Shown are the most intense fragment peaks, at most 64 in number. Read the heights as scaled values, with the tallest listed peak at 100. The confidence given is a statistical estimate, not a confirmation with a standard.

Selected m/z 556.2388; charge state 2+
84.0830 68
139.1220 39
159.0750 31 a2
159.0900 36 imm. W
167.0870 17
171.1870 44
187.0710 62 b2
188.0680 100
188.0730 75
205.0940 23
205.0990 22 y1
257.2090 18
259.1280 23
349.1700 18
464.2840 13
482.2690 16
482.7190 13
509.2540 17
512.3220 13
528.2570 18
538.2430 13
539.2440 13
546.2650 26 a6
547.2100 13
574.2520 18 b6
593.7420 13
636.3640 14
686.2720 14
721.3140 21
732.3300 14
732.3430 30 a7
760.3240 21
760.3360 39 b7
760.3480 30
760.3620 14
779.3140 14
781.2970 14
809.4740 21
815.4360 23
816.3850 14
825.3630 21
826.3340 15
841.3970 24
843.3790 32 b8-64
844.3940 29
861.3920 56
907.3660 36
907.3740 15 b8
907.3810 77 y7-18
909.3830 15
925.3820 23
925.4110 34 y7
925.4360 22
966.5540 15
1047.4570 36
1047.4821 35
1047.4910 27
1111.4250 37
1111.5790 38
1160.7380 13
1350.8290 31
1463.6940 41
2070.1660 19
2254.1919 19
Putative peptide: GESSRGWM(+15.99)W
Estimated confidence: firm
Modifications: oxidation on M8
Theoretical neutral mass: 1110.4553 Da
Precursor error: +7.0 ppm
Matched intensity: 24%
Protein: Target of rapamycin complex subunit LST8 (MLST8, Q9BVC4)
Residues: 266-274
Organism: Homo sapiens
Observed mass: 1110.463 Da
Order taken from the database: G1-E2, S3-G6

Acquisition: The sample originates from Homo sapiens. The sample: strain: LCL 721.220; material: B-lymphoblast cell line; genotype: HLA-B*44:02 with tapasin; extract: MHC class I immunoaffinity purified peptides, acid eluted; fraction: 5. The analysis was done without digesting the sample with a protease. These spectra were measured on TripleTOF 5600.